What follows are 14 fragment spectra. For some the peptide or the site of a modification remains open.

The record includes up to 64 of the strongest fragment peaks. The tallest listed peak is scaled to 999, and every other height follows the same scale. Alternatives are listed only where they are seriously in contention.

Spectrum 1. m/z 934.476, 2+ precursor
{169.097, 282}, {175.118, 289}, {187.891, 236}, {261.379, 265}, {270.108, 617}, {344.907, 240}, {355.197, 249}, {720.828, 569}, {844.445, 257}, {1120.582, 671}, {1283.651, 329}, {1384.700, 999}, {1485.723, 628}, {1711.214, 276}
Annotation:
| m/z | ion |
|---|---|
| 175.118 | y1 |
| 270.108 | b3 |
| 1120.582 | y10 |
| 1283.651 | y11 |
| 1384.700 | y12 |
| 1485.723 | y13 |
Proposed peptides:
1. GPDLTTYGELVLEGTFR: very likely
PTMs: none; Backbone bonds with an ion: 6 of 16; Protein match: Pleckstrin homology domain-containing family G member 3 (PLEKHG3, A1L390)

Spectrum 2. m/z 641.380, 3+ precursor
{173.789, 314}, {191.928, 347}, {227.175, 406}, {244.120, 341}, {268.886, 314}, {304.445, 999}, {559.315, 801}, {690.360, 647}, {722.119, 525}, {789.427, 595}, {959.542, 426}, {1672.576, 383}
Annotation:
| m/z | ion |
|---|---|
| 227.175 | b2 |
Proposed peptides:
1. LLKGYMKINM[Oxidation]LVIELK: toss-up
2. LLKGYM[Oxidation]KINMLVIELK: long shot

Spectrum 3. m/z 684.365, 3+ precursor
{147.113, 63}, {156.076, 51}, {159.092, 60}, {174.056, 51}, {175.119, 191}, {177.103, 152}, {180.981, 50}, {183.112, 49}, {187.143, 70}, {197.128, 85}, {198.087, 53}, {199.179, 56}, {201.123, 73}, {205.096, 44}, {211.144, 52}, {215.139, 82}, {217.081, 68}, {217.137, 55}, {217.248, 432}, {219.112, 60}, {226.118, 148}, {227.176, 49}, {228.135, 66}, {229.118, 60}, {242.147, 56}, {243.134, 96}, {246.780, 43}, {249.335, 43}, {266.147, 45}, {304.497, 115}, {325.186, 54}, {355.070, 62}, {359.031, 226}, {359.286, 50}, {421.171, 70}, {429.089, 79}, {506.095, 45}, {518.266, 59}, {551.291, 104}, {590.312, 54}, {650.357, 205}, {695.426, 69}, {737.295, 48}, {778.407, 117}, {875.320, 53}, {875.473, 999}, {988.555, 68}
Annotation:
| m/z | ion |
|---|---|
| 175.119 | y1 |
| 177.103 | a2 |
| 205.096 | b2 |
| 325.186 | int. PQV |
| 421.171 | b4 |
| 551.291 | y4 |
| 650.357 | y5 |
| 778.407 | y6 |
| 875.473 | y7 |
| 988.555 | y8 |
Proposed peptides:
1. GFSELSTLEVLPQVYNVR: very likely
PTMs: none; Backbone bonds with an ion: 8 of 17; Protein match: tRNA (adenine(58)-N(1))-methyltransferase catalytic subunit TRMT61A (TRMT61A, Q96FX7)

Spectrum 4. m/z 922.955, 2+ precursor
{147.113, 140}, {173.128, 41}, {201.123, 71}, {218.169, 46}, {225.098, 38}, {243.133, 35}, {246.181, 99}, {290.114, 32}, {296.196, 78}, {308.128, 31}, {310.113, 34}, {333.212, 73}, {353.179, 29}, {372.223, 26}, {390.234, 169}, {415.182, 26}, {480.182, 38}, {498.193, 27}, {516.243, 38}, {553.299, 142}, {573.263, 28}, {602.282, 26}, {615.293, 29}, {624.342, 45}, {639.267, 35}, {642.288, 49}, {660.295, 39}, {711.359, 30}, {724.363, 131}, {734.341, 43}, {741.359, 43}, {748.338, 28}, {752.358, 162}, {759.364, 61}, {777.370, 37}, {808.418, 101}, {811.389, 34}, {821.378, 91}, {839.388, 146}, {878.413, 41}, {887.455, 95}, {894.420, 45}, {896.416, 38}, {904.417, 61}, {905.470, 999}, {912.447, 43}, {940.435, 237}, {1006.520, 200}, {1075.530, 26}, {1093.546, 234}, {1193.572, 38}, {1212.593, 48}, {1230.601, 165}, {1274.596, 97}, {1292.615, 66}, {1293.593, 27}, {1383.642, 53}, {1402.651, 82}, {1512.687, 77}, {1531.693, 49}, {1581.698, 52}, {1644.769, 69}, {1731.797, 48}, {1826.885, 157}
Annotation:
| m/z | ion |
|---|---|
| 147.113 | y1 |
| 173.128 | a2 |
| 201.123 | b2 |
| 225.098 | int. HS |
| 243.133 | int. LE |
| 246.181 | y2 |
| 296.196 | b3-H2O |
| 310.113 | int. GDH |
| 333.212 | y3 |
| 353.179 | int. PPSA |
| 372.223 | y4-H2O |
| 390.234 | y4 |
| 415.182 | int. LEGD |
| 516.243 | int. PPSAY |
| 553.299 | y5 |
| 573.263 | int. PPSAYG |
| 602.282 | b12-H2O++ |
| 615.293 | b6 |
| 624.342 | y6 |
| 711.359 | y7 |
| 724.363 | a7 |
| 734.341 | b7-H2O |
| 752.358 | b7 |
| 808.418 | y8 |
| 811.389 | a8 |
| 821.378 | b8-H2O |
| 839.388 | b8 |
| 887.455 | y9-H2O |
| 905.470 | y9 |
| 940.435 | b9 |
| 1006.520 | y10 |
| 1075.530 | y11-H2O |
| 1093.546 | y11 |
| 1212.593 | y12-H2O |
| 1230.601 | y12 |
| 1274.596 | b13-H2O |
| 1292.615 | b13 |
| 1402.651 | y14 |
| 1512.687 | b15 |
| 1531.693 | y15 |
| 1581.698 | b16-H2O |
| 1644.769 | y16 |
| 1731.797 | y17 |
Proposed peptides:
1. LSLEGDHSTPPSAYGSVK: near certain
PTMs: none; Backbone bonds with an ion: 16 of 17

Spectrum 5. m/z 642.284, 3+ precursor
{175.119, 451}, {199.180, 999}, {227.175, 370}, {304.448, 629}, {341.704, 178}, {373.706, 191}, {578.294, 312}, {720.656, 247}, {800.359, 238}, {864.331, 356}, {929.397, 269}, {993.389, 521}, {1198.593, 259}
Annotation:
| m/z | ion |
|---|---|
| 175.119 | y1 |
| 864.331 | b8 |
| 993.389 | b9 |
Proposed peptides:
1. TGWDTSESELSEGELER: toss-up

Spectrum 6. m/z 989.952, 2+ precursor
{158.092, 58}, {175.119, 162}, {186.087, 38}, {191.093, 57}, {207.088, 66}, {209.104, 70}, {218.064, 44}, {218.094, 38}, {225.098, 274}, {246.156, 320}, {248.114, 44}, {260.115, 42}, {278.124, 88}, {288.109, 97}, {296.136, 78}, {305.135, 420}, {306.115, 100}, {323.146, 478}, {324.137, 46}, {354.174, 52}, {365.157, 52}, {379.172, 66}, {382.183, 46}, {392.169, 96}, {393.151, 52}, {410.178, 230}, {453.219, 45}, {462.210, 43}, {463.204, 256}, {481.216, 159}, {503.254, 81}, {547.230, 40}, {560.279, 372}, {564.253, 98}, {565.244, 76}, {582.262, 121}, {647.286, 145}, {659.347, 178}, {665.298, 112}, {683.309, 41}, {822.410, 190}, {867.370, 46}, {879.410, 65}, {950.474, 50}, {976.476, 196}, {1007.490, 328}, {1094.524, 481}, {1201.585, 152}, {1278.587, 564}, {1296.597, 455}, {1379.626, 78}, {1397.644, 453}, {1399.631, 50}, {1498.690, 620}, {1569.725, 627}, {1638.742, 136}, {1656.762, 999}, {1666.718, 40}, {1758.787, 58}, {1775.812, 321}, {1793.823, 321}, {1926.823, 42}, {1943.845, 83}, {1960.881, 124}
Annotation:
| m/z | ion |
|---|---|
| 305.135 | b3-H2O |
| 306.115 | b3-NH3 |
| 323.146 | b3 |
| 1007.490 | b9-H2O |
| 1399.631 | b13 |
| 1638.742 | y17-H2O |
| 1656.762 | y17 |
Proposed peptides:
1. HGQPKM[Oxidation]SRSASESASSSGTA: toss-up

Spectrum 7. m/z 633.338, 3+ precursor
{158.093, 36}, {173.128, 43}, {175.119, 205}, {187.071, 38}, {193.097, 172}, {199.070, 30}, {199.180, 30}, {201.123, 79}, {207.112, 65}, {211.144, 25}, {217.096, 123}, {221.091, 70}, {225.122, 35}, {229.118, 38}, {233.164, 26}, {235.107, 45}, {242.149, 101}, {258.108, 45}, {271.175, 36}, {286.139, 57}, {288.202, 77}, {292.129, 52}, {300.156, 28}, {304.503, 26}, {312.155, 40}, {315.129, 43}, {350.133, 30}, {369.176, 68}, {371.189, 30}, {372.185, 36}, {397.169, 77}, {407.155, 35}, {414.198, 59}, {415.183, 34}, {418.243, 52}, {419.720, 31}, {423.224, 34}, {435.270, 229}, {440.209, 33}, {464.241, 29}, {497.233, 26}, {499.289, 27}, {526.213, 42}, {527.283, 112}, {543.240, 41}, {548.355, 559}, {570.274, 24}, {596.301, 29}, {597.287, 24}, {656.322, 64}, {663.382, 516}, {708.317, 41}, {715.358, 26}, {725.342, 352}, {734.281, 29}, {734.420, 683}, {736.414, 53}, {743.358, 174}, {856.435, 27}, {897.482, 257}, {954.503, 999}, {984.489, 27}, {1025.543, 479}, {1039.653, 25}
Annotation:
| m/z | ion |
|---|---|
| 158.093 | y1-NH3 |
| 175.119 | y1 |
| 187.071 | b2 |
| 258.108 | b3 |
| 271.175 | y2-NH3 |
| 288.202 | y2 |
| 315.129 | b4 |
| 414.198 | b5 |
| 543.240 | b6 |
| 596.301 | b11++ |
Proposed peptides:
1. DAAGVEFRTLMKAYGIR: very likely
PTMs: none; Backbone bonds with an ion: 8 of 16; Protein match: P2X purinoceptor 5 (P2RX5, Q93086)

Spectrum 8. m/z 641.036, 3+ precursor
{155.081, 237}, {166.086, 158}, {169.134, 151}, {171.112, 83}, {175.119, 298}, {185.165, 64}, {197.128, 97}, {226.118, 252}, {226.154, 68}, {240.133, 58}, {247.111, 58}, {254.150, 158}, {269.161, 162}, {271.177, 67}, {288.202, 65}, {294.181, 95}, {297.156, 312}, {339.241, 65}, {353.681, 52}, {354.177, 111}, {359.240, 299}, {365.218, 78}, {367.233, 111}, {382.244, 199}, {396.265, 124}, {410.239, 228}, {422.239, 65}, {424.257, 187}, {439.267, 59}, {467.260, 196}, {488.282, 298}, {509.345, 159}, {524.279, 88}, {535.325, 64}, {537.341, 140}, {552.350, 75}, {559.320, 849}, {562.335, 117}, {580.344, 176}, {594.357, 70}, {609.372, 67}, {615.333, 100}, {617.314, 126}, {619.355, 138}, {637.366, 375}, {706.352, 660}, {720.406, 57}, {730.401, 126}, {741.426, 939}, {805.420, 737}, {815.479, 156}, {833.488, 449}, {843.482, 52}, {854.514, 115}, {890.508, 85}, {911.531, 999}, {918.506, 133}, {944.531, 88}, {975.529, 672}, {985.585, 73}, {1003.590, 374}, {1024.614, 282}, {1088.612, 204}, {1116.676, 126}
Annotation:
| m/z | ion |
|---|---|
| 175.119 | y1 |
| 197.128 | b2-H2O |
| 271.177 | y2-NH3 |
| 288.202 | y2 |
| 359.240 | y3 |
| 365.218 | y6++ |
| 535.325 | y9++ |
Proposed peptides:
1. LTYTM[Oxidation]ILNLLRVDALR: very likely
PTMs: oxidation on M5; Backbone bonds with an ion: 5 of 15; Protein match: Superkiller complex protein 2 (SKIC2, Q15477)

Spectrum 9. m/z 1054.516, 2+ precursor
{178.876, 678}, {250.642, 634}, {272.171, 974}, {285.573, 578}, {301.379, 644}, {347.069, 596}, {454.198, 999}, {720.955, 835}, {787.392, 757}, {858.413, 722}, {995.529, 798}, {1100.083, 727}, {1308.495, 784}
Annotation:
| m/z | ion |
|---|---|
| 272.171 | y2 |
| 995.529 | b9 |
Proposed peptides:
1. DKSGAYLFLPDGEASPTSPR: toss-up

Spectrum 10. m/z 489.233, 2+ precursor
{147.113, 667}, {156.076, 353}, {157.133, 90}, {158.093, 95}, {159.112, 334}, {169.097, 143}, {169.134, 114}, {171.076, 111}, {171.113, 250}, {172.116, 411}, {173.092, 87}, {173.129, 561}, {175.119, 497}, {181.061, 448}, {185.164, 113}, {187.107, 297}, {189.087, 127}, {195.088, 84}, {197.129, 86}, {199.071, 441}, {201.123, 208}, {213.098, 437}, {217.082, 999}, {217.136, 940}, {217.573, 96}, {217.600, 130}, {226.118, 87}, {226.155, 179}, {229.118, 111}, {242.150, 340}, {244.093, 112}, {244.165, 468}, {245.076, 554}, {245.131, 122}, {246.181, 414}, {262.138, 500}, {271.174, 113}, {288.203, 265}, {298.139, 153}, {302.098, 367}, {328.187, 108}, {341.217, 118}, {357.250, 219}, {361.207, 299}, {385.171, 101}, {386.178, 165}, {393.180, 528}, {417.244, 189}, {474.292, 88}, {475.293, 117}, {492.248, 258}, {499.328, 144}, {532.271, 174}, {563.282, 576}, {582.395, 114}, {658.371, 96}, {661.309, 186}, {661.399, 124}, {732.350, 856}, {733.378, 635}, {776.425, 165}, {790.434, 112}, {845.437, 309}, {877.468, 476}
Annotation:
| m/z | ion |
|---|---|
| 147.113 | y1 |
| 217.082 | a2 |
| 242.150 | int. GLA |
| 245.076 | b2 |
| 262.138 | y2 |
| 302.098 | b3 |
| 341.217 | int. GLAV |
| 393.180 | y3 |
| 492.248 | y4 |
| 563.282 | y5 |
Proposed peptides:
1. DEGLAVMDK: near certain
PTMs: none; Backbone bonds with an ion: 7 of 8; Protein match: Aspartyl/asparaginyl beta-hydroxylase (ASPH, Q12797)

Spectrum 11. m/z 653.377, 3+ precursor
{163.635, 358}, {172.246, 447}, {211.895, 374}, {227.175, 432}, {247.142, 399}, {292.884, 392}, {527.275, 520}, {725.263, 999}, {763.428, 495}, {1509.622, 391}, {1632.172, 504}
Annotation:
| m/z | ion |
|---|---|
| 527.275 | b5 |
| 763.428 | y6 |
Proposed peptides:
1. EVQAVLLTDILVFLQEK: toss-up

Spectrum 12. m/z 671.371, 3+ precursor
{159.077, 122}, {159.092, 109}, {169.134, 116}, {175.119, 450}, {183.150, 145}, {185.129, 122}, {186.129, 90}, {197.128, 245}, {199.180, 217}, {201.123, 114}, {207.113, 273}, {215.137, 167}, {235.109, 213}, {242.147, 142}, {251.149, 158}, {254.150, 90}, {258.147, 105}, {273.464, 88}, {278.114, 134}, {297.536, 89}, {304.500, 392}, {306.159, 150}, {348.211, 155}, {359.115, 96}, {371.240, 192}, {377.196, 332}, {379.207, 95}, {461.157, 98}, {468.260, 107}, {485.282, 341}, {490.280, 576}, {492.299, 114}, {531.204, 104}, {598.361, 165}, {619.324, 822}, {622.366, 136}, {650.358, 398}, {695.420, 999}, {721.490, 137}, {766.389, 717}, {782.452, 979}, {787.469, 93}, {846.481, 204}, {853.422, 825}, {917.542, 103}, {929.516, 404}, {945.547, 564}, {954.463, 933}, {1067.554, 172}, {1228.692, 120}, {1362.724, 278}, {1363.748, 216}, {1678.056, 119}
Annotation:
| m/z | ion |
|---|---|
| 159.077 | b2 |
| 169.134 | int. PV-CO |
| 175.119 | y1 |
| 185.129 | int. IA |
| 197.128 | int. PV |
| 207.113 | int. SF-CO |
| 215.137 | int. TL |
| 235.109 | int. SF |
| 242.147 | int. LQ |
| 251.149 | int. IH |
| 254.150 | b3-H2O |
| 306.159 | y2 |
| 377.196 | y3 |
| 379.207 | int. QIH |
| 490.280 | y4 |
| 619.324 | y5 |
| 622.366 | a6 |
| 650.358 | b6 |
| 766.389 | y6 |
| 846.481 | b8 |
| 853.422 | y7 |
| 945.547 | b9 |
| 954.463 | y8 |
| 1067.554 | y9 |
| 1228.692 | b12-H2O |
Proposed peptides:
1. GTLQIHPVVITSFEIAMR: near certain
PTMs: none; Backbone bonds with an ion: 12 of 17; Protein match: Lymphoid-specific helicase (HELLS, Q9NRZ9)

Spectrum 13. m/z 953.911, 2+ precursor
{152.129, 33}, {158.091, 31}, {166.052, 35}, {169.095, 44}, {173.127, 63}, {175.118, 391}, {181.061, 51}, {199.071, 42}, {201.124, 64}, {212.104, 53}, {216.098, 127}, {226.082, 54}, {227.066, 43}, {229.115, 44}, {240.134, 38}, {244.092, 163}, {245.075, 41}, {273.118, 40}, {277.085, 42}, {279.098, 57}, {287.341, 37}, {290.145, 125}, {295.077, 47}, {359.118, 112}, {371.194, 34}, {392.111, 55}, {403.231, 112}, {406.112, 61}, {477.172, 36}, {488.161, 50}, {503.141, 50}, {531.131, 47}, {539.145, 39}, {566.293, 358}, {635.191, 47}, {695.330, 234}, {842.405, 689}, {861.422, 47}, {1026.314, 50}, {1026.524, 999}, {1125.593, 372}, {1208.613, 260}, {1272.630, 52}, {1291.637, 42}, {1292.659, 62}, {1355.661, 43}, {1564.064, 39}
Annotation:
| m/z | ion |
|---|---|
| 158.091 | y1-NH3 |
| 175.118 | y1 |
| 216.098 | a2 |
| 226.082 | b2-H2O |
| 227.066 | b2-NH3 |
| 244.092 | b2 |
| 245.075 | int. ED |
| 273.118 | y2-NH3 |
| 277.085 | int. EM[Oxidation] |
| 290.145 | y2 |
| 295.077 | int. M[Oxidation]M[Oxidation] |
| 359.118 | b3 |
| 392.111 | int. DEM[Oxidation] |
| 403.231 | y3 |
| 488.161 | b4 |
| 539.145 | int. DEM[Oxidation]M[Oxidation] |
| 566.293 | y4 |
| 635.191 | b5 |
| 695.330 | y5 |
| 842.405 | y6 |
| 1026.524 | y8 |
| 1125.593 | y9 |
| 1272.630 | y10 |
| 1355.661 | y11-CH4SO |
Proposed peptides:
1. NEDEM[Oxidation]M[Oxidation]VAIFEYIDR: near certain
PTMs: oxidation on M5 and oxidation on M6; Backbone bonds with an ion: 12 of 14; Protein match: 5'-3' exoribonuclease 2 (XRN2, Q9H0D6)

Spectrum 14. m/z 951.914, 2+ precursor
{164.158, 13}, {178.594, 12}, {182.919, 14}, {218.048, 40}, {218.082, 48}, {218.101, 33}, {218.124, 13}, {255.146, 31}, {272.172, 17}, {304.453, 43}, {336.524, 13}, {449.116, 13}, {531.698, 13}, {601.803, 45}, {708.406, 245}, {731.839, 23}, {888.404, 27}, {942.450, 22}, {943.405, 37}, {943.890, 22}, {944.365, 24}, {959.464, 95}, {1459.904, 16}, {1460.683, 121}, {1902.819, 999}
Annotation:
| m/z | ion |
|---|---|
| 255.146 | y2-NH3 |
| 272.172 | y2 |
| 601.803 | y10++ |
| 942.450 | y8-NH3 |
| 943.405 | precursor-NH3++ |
| 944.365 | b8 |
| 959.464 | y8 |
| 1460.683 | y12 |
| 1902.819 | precursor |
Proposed peptides:
1. [Gln->pyro-Glu]-QESDEESRPQNANYPR: very likely
PTMs: cyclisation to pyroglutamate on the N-terminus; Backbone bonds with an ion: 4 of 15; Protein match: Transcription intermediary factor 1-alpha (TRIM24, O15164)

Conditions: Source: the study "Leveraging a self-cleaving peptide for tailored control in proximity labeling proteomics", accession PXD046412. In terms of species, the sample is from Homo sapiens. Protease: trypsin. Note that the instrument was Q Exactive HF. Fragments with a clear isotope pattern were recalculated as singly charged ions.